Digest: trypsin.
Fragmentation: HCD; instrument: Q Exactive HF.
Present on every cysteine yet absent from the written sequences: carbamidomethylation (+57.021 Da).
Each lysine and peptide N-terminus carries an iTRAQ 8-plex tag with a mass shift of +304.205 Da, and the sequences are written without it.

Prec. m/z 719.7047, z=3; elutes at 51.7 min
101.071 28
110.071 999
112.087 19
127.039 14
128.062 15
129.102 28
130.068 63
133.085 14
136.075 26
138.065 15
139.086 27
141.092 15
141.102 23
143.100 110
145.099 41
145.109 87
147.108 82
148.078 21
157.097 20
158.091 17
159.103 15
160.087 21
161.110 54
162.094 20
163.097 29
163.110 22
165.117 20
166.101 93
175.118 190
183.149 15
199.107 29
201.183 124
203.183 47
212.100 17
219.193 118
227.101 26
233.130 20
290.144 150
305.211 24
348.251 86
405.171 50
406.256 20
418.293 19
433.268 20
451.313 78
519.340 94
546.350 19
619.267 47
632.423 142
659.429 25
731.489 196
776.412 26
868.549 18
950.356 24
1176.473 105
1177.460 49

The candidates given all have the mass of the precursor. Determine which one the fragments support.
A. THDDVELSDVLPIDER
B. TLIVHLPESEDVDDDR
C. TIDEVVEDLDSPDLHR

The answer is B. Ion matches (b and y): 2 for A, 11 for B and 3 for C.

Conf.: 99%
Peak identities: 110.071 -> imm(H); 731.489 -> b(4); 175.118 -> y(1); 290.144 -> y(2); 632.423 -> b(3); 1176.473 -> y(10); 519.340 -> b(2); 405.171 -> y(3); 619.267 -> y(5); 199.107 -> internal PE-CO; 227.101 -> internal PE; 305.211 -> cleaved tag; 950.356 -> y(8); 406.256 -> b(1); 112.087 -> imm(R-NH3); 868.549 -> b(5); 158.091 -> y(1)-NH3